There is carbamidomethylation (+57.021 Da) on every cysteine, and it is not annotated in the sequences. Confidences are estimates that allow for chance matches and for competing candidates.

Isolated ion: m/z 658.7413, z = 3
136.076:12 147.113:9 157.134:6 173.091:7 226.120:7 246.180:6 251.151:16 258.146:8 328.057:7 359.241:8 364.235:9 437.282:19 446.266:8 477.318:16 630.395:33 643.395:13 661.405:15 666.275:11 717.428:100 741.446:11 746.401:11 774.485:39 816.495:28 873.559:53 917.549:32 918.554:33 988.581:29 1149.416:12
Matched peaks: 173.091 [int AT], 251.151 [b2+], 359.241 [y3+], 364.235 [b3+], 437.282 [b8++], 477.318 [b4+], 630.395 [y6+], 643.395 [b6-H2O+], 661.405 [b6+], 717.428 [y7+], 774.485 [b7+], 816.495 [y8+], 873.559 [b8+], 917.549 [y9+], 918.554 [y9+ 13C], 988.581 [y10+]
Best candidate: HLILPSIVLATVSTAVIAR 0.99
Calculated monoisotopic mass: 1973.2037 Da; Backbone bonds with an ion: 12 of 18; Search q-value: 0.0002; Observed mass: 1973.202 Da

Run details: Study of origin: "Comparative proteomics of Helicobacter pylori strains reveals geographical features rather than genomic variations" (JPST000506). Recorded for this sample: organism: Helicobacter pylori. Protease for the digest: trypsin.